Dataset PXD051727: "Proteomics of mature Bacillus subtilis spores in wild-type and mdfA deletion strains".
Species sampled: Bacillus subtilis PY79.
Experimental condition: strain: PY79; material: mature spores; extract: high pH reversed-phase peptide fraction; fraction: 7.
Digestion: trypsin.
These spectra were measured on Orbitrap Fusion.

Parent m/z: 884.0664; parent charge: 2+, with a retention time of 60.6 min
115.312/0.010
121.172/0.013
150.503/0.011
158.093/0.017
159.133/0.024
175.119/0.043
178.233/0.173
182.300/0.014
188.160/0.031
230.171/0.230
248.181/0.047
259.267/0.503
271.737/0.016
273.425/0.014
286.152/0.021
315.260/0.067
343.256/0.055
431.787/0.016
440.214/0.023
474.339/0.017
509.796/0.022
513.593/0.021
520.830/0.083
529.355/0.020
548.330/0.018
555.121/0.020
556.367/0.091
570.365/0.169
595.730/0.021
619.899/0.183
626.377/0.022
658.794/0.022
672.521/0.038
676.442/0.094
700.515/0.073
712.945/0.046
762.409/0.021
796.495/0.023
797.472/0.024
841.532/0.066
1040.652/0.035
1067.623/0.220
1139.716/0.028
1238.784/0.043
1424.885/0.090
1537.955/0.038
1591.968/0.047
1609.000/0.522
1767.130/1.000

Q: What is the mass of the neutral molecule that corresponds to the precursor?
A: Computed: 1766.118 Da. Method: (m/z − 1.00728) × 2.

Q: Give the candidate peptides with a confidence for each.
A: (+229.16)-IK(+229.16)PENVVIIGAR (confidence 99%)

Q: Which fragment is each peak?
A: parent 1767.130, tag ion 230.171, y10 1067.623, b7^2 619.899, b6^2 570.365, b8^2 676.442, y11 1424.885, b2 700.515, a1 315.260, y8 841.532, b1 343.256, y11^2 712.945, b7 1238.784, y1 175.119, a2 672.521, b5 1040.652, b6 1139.716, int PENV 440.214, y3-17 286.152, y1-17 158.093

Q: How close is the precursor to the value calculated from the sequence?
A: The mass error is -0.1 ppm, as the calculated m/z is 884.0665.

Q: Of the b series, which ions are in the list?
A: b1, b2, b5, b6, b7 and b8.

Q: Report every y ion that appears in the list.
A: y1, y8, y10 and y11.